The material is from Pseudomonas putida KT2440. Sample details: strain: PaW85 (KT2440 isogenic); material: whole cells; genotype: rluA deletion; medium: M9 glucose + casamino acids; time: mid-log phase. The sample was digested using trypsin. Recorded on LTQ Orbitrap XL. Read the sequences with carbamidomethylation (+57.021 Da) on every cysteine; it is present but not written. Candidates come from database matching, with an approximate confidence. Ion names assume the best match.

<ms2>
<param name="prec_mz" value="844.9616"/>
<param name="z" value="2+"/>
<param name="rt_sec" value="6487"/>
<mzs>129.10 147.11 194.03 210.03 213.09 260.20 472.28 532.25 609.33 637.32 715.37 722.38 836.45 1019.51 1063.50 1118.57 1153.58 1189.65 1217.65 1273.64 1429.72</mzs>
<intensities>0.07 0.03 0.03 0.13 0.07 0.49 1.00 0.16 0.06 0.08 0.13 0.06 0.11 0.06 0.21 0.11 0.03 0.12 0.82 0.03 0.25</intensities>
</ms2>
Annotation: y1 147.11, y2 260.20, y4 472.28, b8 1019.51, b10 1217.65, b10++ 609.33, b12 1429.72, b12++ 715.37, y1-H2O 129.10, prec-NH3++ 836.45, PD internal 213.09
Candidates, best first:
1. ALREEYKEVVPDLK: 90%
Mods: none
Chemical formula: C76H125N19O24
Share of listed intensity explained: 76%
Cleavages seen: 4 of 13
Source protein: Ribonuclease R (rnr, Q88DE6)
Species: Pseudomonas putida
Neutral mass: 1687.909 Da
Residues whose order the peaks leave open: A1-E8, P11-D12